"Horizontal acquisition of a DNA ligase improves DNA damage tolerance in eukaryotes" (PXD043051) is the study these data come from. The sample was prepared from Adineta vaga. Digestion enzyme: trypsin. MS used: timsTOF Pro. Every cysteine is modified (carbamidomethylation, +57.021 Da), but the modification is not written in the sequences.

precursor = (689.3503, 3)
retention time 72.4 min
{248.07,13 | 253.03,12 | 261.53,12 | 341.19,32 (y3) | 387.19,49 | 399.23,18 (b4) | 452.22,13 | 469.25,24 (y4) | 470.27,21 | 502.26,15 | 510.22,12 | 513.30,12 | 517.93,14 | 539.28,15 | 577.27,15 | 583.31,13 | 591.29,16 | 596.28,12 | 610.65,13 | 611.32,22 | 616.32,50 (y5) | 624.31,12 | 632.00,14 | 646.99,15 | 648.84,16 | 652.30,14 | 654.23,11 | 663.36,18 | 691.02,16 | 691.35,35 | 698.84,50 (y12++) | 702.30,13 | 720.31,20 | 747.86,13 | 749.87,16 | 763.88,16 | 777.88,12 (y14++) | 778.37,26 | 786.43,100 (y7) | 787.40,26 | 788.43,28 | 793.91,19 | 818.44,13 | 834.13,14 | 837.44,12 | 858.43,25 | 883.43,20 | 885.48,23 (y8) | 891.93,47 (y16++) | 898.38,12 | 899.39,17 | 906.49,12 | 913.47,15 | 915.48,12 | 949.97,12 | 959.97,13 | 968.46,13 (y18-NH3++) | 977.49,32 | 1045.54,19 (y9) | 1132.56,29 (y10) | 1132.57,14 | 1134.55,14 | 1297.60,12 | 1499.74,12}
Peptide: IGIDLGTTYSCVGIFQHGK
Confidence: 99%
Alternatives: -
PTMs: only the fixed ones
Formula: C92H144N24O28S
Calculated monoisotopic mass: 2065.0303 Da
Mass error: -0.6 ppm
Backbone bonds with an ion: 11 of 18
Precursor neutral mass: 2065.029 Da